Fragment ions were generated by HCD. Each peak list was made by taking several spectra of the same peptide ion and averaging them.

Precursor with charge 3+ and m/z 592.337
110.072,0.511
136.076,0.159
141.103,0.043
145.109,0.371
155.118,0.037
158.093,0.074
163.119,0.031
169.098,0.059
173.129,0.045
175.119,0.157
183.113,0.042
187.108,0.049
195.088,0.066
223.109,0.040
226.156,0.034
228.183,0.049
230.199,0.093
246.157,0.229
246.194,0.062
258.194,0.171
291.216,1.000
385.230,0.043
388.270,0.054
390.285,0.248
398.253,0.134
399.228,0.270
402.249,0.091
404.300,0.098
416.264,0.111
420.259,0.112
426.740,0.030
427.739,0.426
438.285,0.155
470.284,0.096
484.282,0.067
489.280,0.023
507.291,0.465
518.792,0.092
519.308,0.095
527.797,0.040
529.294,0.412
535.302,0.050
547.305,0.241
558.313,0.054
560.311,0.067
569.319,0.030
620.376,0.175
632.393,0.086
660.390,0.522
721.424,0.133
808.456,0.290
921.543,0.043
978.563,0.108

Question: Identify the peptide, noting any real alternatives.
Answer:
1. [+144.1021]-LASMLHGISTISEK[+144.1021] (confidence 0.99)

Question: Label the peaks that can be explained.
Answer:
- y1, 291.216
- b5, 660.390
- immonium H, 110.072
- y3, 507.291
- b7++, 427.739
- b4-H2O, 529.294
- whole tag, 145.109
- y6, 808.456
- b6++, 399.228
- b4, 547.305
- y4, 620.376
- b1, 258.194
- b3-H2O, 398.253
- y5, 721.424
- y2, 420.259
- b3, 416.264
- y8, 978.563
- a4, 519.308
- a1, 230.199
- b9-H2O++, 518.792
- y2-H2O, 402.249
- a5, 632.393
- b8++, 484.282
- internal-HG, 195.088
- y9++, 558.313
- a3, 388.270
- y7, 921.543
- b9++, 527.797
- b10-H2O++, 569.319
- y3-H2O, 489.280

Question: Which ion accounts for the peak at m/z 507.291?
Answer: The signal at m/z 507.291 corresponds to y3, namely the last 3 residues (SEK), charge 1+.